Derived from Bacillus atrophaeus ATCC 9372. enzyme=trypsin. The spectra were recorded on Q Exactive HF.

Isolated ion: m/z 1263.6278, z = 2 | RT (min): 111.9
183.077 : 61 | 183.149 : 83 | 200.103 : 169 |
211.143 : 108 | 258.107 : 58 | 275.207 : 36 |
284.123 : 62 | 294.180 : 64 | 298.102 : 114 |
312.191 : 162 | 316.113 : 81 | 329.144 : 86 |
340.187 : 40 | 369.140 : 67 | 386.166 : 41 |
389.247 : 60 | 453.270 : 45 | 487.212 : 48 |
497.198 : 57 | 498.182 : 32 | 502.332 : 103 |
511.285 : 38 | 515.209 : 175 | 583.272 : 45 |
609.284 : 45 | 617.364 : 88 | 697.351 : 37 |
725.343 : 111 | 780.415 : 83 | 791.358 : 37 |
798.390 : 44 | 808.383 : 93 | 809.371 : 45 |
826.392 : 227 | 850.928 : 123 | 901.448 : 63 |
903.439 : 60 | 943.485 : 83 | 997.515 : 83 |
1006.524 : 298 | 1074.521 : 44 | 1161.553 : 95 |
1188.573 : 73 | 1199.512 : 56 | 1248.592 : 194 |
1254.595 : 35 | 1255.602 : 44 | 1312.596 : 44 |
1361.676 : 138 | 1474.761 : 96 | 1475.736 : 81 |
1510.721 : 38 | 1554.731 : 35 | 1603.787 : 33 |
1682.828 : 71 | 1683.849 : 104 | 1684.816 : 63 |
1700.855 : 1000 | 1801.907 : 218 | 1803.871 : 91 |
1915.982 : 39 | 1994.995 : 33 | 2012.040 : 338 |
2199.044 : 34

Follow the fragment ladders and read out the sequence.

For the precursor at m/z 1263.6278 in charge state 2+, the neutral mass is 2525.241 Da.

The y ions, taken from the C-terminus, build up from water plus a proton (19.018):
y2 275.207: +256.189 = possibly K + K
y3 389.247: +114.040 = N
y4 502.332: +113.085 = L/I
y5 617.364: +115.032 = D
y6 780.415: +163.051 = Y
y7 943.485: +163.070 = Y
y8 1074.521: +131.036 = M
y9 1161.553: +87.032 = S
y10 1248.592: +87.039 = S
y11 1361.676: +113.084 = L/I
y12 1474.761: +113.085 = L/I
y13 1603.787: +129.026 = E
y14 1700.855: +97.068 = P
y15 1801.907: +101.052 = T
y17 2012.040: +210.133 = a gap (could be L/I + P, in either order)
Last y ion to MH+: 514.21 = a stretch that the mass alone does not identify

b ions in order from the N-terminus, measured from a proton (1.007):
b2 200.103: +199.096 = a gap (could be A + Q, in either order)
b3 329.144: +129.041 = E
b4 386.166: +57.022 = G
b5 515.209: +129.043 = E
b7 725.343: +210.134 = a gap (could be L/I + P, in either order)
b8 826.392: +101.049 = T

Reading, N- to C-terminus: <gap 199.096>EGE<gap 210.134>TPELLSSMYYDLN<gap 256.189> (unresolved stretches are given as masses). Mass does not tell L from I, so L stands for either.

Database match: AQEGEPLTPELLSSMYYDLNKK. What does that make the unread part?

199.096 = AQ (calculated 199.096)
210.134 = PL (calculated 210.137)
256.189 = KK (calculated 256.190)
Its calculated mass is 2525.236 Da, and the precursor gives 2525.241.

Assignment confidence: 99%
Identified fragments:
- y14, 1700.855
- y17, 2012.040
- y17++, 1006.524
- b8, 826.392
- y15, 1801.907
- y10, 1248.592
- b5, 515.209
- b2, 200.103
- internal-PLT, 312.191
- y11, 1361.676
- y14++, 850.928
- internal-EGE-H2O, 298.102
- b7, 725.343
- internal-PL, 211.143
- y14-NH3, 1683.849
- y4, 502.332
- y12, 1474.761
- y9, 1161.553
- b8-H2O, 808.383
- y5, 617.364
- b3, 329.144
- internal-PL-CO, 183.149
- y17-H2O++, 997.515
- y6, 780.415
- y7, 943.485
- internal-EGE, 316.113
- y14-H2O, 1682.828
- b4-NH3, 369.140
- internal-PLT-H2O, 294.180
- y15++, 901.448
- internal-GEP, 284.123
- b2-NH3, 183.077
- y3, 389.247
- internal-QE, 258.107
- b5-H2O, 497.198
- a5, 487.212
- b8-NH3, 809.371
- internal-PELL, 453.270
- y8, 1074.521
- b4, 386.166
- internal-EPL, 340.187
- a7, 697.351
- y2, 275.207
- y13, 1603.787
- y17-NH3, 1994.995
- b5-NH3, 498.182